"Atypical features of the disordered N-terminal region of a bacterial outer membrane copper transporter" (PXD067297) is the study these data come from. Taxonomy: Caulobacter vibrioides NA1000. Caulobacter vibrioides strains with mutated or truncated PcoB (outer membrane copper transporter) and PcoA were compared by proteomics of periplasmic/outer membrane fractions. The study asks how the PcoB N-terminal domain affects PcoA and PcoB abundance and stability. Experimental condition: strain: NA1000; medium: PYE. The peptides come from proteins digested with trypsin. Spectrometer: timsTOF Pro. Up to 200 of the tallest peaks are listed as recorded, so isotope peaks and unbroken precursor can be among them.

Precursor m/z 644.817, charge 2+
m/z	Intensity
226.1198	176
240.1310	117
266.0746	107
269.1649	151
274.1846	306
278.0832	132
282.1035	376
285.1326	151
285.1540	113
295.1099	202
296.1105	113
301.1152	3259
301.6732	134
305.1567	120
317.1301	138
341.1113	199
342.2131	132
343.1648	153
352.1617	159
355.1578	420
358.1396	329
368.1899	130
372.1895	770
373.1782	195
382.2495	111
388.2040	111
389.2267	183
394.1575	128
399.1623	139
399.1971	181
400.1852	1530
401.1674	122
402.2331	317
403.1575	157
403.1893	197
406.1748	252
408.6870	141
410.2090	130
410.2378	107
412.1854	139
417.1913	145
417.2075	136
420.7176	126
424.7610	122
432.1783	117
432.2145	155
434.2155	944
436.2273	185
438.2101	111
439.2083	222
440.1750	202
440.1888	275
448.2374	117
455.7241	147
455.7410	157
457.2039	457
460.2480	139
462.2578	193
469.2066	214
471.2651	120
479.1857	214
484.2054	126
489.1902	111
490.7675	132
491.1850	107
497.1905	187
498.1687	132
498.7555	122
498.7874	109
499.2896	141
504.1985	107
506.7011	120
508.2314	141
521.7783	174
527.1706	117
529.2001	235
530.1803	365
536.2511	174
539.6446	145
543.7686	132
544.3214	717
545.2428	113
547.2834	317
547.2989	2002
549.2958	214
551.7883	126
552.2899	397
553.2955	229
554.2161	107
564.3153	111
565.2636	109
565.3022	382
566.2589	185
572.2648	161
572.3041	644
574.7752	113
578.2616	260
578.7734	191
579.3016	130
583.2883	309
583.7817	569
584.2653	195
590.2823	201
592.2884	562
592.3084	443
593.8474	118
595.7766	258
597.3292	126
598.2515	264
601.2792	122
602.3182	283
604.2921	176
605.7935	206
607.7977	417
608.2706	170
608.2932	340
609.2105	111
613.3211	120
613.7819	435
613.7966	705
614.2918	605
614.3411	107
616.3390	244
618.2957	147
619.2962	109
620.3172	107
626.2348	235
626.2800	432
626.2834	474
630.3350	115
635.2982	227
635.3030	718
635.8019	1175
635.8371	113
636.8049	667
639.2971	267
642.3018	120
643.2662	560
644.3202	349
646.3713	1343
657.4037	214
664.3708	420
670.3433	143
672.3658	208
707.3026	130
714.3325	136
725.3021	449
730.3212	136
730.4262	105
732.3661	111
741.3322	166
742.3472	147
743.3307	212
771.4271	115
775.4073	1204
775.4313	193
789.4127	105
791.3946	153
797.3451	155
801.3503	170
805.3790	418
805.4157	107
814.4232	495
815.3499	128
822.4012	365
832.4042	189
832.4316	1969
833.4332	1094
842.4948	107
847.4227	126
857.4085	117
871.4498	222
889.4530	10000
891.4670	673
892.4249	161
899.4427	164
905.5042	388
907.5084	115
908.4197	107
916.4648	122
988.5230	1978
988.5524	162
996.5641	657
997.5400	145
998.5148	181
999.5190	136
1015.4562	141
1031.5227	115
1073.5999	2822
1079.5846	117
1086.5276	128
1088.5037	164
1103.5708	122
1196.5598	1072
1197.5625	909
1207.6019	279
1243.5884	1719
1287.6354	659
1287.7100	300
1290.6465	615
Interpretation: DANVGGEVLC[+57.0215]RV
Estimated probability: 99%
Modifications: carbamidomethylation on C10
Theoretical neutral mass: 1287.6241 Da
Share of listed intensity explained: 40%
Backbone bonds with an ion: 8 of 11
Source protein: Small ribosomal subunit protein uS8 (rpsH, B8H4E8)
Position in protein: 120-131
Taxon: Caulobacter vibrioides
Cleavage: one end was not made by the enzyme
What each peak is:
274.1846 y2
434.2155 y3
547.2989 y4
775.4073 y6
388.2040 y6 2+
832.4316 y7
889.4530 y8
988.5230 y9
551.7883 y10 2+
301.1152 b3
400.1852 b4
457.2039 b5
742.3472 b8
1015.4562 b10
417.1913 y3-NH3
814.4232 y7-H2O
871.4498 y8-H2O
436.2273 y8-H2O 2+
440.1750 b5-NH3
497.1905 b6-NH3
626.2348 b7-NH3
725.3021 b8-NH3
372.1895 a4
635.8019 p-H2O 2+
285.1540 int ANV
833.4332 y7 isotope